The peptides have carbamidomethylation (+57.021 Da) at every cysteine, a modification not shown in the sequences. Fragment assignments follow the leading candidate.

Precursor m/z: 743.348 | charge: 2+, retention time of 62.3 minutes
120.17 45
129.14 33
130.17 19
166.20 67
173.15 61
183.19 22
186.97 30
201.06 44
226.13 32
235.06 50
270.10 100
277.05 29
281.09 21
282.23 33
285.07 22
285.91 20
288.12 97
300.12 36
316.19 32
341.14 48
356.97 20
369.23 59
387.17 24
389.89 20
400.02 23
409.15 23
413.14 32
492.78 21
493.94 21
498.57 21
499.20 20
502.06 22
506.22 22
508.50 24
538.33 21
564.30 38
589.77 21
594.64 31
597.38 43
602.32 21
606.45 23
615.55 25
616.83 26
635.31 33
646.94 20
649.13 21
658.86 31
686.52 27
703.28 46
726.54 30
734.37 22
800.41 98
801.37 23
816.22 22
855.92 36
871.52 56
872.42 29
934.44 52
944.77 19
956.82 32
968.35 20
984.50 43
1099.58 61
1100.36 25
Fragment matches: 166.20 is y1, 703.28 is y6, 800.41 is y7, 871.52 is y8, 984.50 is y9, 492.78 is y9²⁺, 1099.58 is y10, 288.12 is b3, 387.17 is b4, 686.52 is b7, 270.10 is b3-H2O, 369.23 is b4-H2O, 597.38 is b6-H2O, 734.37 is parent-H2O²⁺, 120.17 is F immonium, 801.37 is y7+i, 872.42 is y8+i
Proposed sequence: ADTVDLAPHAEAEF
Match probability: 99%
Theoretical neutral mass: 1484.6783 Da | Backbone bonds with an ion: 7 of 13 | Protein's organism: Methylorubrum extorquens | Observed mass: 1484.681 Da | Order taken from the database: A1-T3, H9-E13

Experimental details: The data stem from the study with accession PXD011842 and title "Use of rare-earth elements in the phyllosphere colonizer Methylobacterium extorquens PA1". Sample from Methylorubrum extorquens PA1. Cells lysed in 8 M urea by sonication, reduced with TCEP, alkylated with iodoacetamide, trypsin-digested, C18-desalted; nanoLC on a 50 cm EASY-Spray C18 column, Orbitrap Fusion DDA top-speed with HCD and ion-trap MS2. Experimental condition: strain: PA1; material: bacterial cells. Enzyme used for proteolysis: trypsin. The spectra come from Orbitrap Fusion, and fragmentation was by HCD. Fragment masses are of low resolution, good to about 0.5 m/z.